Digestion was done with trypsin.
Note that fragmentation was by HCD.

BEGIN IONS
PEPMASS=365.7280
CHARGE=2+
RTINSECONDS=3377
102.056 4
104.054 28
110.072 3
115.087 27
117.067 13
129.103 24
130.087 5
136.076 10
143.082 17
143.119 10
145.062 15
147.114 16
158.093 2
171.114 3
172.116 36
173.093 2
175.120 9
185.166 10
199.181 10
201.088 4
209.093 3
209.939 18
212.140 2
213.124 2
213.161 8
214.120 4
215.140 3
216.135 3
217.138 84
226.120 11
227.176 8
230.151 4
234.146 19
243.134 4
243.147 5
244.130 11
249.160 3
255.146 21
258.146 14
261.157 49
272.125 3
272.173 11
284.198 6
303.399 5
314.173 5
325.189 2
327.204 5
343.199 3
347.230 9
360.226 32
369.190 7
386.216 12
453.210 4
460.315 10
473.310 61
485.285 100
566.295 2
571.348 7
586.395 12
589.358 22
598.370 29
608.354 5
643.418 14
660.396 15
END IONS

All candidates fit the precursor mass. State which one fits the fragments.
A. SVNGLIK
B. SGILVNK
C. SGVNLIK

Select B (SGILVNK).

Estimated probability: 0.99
Labelled peaks:
a2+	117.067
y1-H2O+	129.103
y1-NH3+	130.087
b2+	145.062
y1+	147.114
a3+	230.151
y2-H2O+	243.147
y2-NH3+	244.130
b3+	258.146
y2+	261.157
int GIL	284.198
int LVN	327.204
y3-NH3+	343.199
y3+	360.226
y4+	473.310
y5+	586.395
y6+	643.418